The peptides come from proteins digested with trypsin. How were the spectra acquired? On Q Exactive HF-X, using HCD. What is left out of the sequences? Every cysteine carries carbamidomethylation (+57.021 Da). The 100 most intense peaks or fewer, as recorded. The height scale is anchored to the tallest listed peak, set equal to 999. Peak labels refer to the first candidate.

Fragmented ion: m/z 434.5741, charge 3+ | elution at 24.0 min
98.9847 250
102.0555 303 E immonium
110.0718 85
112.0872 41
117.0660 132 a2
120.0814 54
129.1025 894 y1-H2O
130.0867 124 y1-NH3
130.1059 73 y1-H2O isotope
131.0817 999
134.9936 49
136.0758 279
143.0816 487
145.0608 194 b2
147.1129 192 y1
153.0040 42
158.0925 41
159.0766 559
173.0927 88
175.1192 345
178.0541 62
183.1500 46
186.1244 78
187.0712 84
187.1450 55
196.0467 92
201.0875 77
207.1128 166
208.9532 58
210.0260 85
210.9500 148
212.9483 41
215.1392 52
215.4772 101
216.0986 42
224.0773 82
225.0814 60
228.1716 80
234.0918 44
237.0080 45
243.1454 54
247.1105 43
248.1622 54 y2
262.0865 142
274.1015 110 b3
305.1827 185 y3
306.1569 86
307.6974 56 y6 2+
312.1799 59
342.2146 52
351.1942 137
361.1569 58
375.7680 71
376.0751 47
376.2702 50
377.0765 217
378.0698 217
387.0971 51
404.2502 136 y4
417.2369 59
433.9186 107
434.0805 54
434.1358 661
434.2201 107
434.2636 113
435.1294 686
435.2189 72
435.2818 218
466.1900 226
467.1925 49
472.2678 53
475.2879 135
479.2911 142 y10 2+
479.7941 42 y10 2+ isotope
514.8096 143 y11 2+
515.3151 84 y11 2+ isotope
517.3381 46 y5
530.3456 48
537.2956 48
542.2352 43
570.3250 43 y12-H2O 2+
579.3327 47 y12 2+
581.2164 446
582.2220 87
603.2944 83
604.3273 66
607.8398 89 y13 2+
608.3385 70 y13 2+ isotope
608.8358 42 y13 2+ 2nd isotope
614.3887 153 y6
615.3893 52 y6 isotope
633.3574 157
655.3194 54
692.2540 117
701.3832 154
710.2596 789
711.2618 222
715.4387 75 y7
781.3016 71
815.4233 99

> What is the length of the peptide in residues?
Peptide length = 14 residues.

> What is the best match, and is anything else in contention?
SGEAGGKTPLVGTK (prob. 99%)

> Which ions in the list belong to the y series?
y1, y2, y3, y4, y5, y6, y7, y10, y11, y12 and y13.

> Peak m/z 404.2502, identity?
The peak at m/z 404.2502 comes from y4, that is, the last 4 residues (VGTK), charge 1+.

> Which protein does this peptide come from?
peptidylprolyl isomerase (FKB11, D8LFF7), residues 53 to 66.

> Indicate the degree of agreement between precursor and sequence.
Since the calculated m/z is 434.5735, the error works out to +1.4 ppm.